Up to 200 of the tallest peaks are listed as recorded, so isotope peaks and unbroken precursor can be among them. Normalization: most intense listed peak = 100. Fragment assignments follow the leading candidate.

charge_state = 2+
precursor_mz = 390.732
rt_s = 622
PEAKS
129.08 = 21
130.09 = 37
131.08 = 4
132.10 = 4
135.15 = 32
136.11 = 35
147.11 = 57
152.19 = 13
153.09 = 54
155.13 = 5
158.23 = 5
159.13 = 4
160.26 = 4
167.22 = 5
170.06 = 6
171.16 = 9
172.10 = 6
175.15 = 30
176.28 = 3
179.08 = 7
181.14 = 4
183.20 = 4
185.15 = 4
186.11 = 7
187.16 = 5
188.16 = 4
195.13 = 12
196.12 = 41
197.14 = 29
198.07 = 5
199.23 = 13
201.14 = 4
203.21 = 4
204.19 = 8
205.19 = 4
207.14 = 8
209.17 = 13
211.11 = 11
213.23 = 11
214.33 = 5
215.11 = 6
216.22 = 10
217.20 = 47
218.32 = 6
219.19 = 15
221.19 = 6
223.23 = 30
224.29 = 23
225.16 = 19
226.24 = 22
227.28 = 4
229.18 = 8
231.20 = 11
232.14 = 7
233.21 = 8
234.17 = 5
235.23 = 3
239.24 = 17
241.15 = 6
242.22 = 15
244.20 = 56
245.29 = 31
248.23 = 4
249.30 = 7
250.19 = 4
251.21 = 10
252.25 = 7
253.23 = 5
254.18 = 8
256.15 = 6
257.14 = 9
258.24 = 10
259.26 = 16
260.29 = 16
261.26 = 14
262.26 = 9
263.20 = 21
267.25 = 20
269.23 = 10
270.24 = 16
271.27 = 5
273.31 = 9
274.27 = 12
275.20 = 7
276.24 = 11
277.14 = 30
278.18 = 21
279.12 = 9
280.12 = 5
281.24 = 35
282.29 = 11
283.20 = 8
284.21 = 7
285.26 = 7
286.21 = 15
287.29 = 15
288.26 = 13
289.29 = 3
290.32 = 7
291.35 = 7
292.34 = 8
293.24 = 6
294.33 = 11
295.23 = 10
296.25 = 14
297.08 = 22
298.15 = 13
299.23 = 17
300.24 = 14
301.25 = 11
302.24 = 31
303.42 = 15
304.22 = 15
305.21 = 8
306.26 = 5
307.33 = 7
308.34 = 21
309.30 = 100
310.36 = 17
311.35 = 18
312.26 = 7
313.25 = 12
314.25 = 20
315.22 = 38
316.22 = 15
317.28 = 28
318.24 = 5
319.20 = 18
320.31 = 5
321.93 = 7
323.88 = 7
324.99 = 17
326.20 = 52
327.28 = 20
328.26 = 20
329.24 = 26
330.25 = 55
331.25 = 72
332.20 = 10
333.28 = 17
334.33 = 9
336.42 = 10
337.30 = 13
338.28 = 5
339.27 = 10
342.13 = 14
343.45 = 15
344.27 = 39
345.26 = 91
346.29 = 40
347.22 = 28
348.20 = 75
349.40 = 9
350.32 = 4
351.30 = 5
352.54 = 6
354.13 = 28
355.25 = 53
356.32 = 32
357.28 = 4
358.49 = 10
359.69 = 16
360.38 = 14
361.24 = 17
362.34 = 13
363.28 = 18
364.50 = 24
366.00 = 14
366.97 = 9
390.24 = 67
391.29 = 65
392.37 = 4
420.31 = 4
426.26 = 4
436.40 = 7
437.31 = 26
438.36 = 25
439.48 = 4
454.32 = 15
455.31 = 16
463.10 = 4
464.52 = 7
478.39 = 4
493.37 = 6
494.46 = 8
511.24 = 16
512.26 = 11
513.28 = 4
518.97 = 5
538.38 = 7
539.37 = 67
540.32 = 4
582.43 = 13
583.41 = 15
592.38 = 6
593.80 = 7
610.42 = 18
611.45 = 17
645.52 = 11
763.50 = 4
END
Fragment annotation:
* 153.09 = y1 +K(+6)
* 309.30 = y3 +GV
* 539.37 = y5 +TE
* 242.22 = b2 +QL
* 135.15 = y1-H2O
* 326.20 = b3-NH3
* 454.32 = b4-H2O
* 315.22 = a3
* 540.32 = y5 isotope
Best hit: QLTEGVK(+6)
Match confidence: 0.90
Modifications: a heavy SILAC label on K7 | Theoretical neutral mass: 779.4484 Da | Cleavages seen: 3 of 6 | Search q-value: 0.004 | Measured neutral mass: 779.449 Da | Order not fixed by the main ion series: Q1-L2, T3-E4, G5-V6

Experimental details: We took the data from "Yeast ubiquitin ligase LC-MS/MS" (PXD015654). Sample: Saccharomyces cerevisiae. Sample conditions: material: cells; medium: synthetic complete medium (SILAC light/heavy); time: early logarithmic phase. The digestion used trypsin. Peptides were fragmented with CID and the spectra were recorded on LTQ Orbitrap Velos. MS2 resolution: low (0.5 m/z tolerance).